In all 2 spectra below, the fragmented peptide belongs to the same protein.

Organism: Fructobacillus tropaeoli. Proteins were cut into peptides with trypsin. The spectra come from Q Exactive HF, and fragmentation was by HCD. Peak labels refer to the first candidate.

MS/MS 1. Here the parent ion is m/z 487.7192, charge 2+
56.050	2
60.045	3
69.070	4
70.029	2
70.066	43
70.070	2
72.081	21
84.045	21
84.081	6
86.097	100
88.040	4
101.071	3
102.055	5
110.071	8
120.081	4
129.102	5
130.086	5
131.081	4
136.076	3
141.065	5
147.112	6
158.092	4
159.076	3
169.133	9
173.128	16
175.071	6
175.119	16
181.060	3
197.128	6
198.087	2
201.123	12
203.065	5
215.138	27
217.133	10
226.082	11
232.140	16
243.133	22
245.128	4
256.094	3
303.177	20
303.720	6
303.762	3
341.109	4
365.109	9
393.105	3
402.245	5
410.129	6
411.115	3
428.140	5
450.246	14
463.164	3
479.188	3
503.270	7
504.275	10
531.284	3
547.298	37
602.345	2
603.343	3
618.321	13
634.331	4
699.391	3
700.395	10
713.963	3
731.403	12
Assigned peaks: 175.12 [y1+], 232.14 [y2+], 303.18 [y3+], 450.25 [y4+], 547.30 [y5+], 634.33 [y6+], 226.08 [b2+], 341.11 [b3+], 428.14 [b4+], 158.09 [y1-NH3+], 410.13 [b4-H2O+], 411.12 [b4-NH3+], 84.05 [a1+], 198.09 [a2+], 60.05 [immonium S], 70.07 [immonium P], 88.04 [immonium D], 101.07 [immonium Q], 120.08 [immonium F]
Sequences that fit:
* (-17.03)-QNDSPFAGR (high, 99%)
Probably mixed in: IEISELNR [z=2] - 243.13 [b2+], 402.25 [y3+], 531.28 [y4+], 618.32 [y5+], 731.40 [y6+]

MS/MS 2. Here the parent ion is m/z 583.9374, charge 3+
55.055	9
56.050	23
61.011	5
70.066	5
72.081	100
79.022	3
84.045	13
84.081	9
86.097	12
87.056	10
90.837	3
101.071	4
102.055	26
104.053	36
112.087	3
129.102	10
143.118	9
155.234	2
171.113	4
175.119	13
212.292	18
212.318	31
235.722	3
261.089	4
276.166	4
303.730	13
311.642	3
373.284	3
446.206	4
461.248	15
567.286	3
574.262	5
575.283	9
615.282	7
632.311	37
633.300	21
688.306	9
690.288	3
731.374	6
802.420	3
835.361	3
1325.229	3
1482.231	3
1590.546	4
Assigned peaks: 175.12 [y1+], 276.17 [y2+], 461.25 [y4+], 575.28 [y5+], 632.31 [y6+], 731.37 [y7+], 802.42 [y8+], 446.21 [b4+], 574.26 [b5+], 688.31 [b6+], 615.28 [y6-NH3+], 143.12 [internal-AV-CO], 171.11 [internal-AV], 261.09 [internal-EM], 72.08 [immonium V], 84.05 [immonium E-H2O], 84.08 [immonium K-NH3], 87.06 [immonium N], 101.07 [immonium Q], 102.06 [immonium E], 104.05 [immonium M], 112.09 [immonium R-NH3]
Sequences that fit:
* KGEMQNMEAVGNGQTR (high, 99%)

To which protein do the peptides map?
Large ribosomal subunit assembly factor BipA (bipA, A0A3F3H0F6).

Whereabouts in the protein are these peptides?
QNDSPFAGR (320-328), KGEMQNMEAVGNGQTR (430-445).

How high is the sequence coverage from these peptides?
25 of 612 residues; coverage 4%.